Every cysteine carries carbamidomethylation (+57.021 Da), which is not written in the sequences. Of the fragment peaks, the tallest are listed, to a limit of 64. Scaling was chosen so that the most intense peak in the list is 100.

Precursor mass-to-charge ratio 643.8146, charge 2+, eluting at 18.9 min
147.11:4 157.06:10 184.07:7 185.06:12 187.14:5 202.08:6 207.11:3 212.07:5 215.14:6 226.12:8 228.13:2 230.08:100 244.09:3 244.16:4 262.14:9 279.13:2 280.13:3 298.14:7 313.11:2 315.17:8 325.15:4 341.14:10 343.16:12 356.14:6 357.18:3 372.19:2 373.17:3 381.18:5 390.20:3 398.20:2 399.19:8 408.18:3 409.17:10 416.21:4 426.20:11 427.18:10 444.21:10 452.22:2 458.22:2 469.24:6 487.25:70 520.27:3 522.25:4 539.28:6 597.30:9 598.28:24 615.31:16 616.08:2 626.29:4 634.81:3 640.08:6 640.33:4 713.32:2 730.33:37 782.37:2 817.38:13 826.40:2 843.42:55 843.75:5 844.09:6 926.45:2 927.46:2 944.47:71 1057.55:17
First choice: N[Deamidated]NLTLDQPQDK
Est. probability: 50%
Not ruled out: NN[Deamidated]LTLDQPQDK (45%)
Same sequence; the site is what is uncertain.
Observed mass: 1285.615 Da
Fragment assignments (top candidate): 147.11 (y1+); 187.14 (int LT-CO); 202.08 (a2+); 212.07 (b2-H2O+); 215.14 (int LT); 226.12 (int QP); 228.13 (int NL); 230.08 (b2+); 244.09 (int DQ); 262.14 (y2+); 315.17 (a3+); 325.15 (b3-H2O+); 341.14 (int DQP); 343.16 (b3+); 357.18 (int LDQ); 372.19 (y3-H2O+); 373.17 (y3-NH3+); 390.20 (y3+); 416.21 (a4+); 426.20 (b4-H2O+); 427.18 (b4-NH3+); 444.21 (b4+); 458.22 (int TLDQ); 469.24 (y4-H2O+); 487.25 (y4+); 520.27 (y9-H2O++); 539.28 (b5-H2O+); 597.30 (y5-H2O+); 598.28 (y5-NH3+); 615.31 (y5+); 634.81 (parent-H2O++); 730.33 (y6+); 782.37 (b7-H2O+); 843.42 (y7+); 926.45 (y8-H2O+); 927.46 (y8-H2O+ iso1); 944.47 (y8+); 1057.55 (y9+)

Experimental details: Source species: Homo sapiens. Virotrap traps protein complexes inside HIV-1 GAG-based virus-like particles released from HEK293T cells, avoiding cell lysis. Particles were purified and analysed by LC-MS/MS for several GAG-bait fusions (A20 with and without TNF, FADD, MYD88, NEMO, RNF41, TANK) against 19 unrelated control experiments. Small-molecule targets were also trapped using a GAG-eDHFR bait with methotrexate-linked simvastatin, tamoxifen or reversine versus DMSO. Recorded for this sample: strain: HEK293T; material: virus-like particles; genotype: GAG-TANK bait. Protease used: trypsin. MS/MS fragmentation: HCD.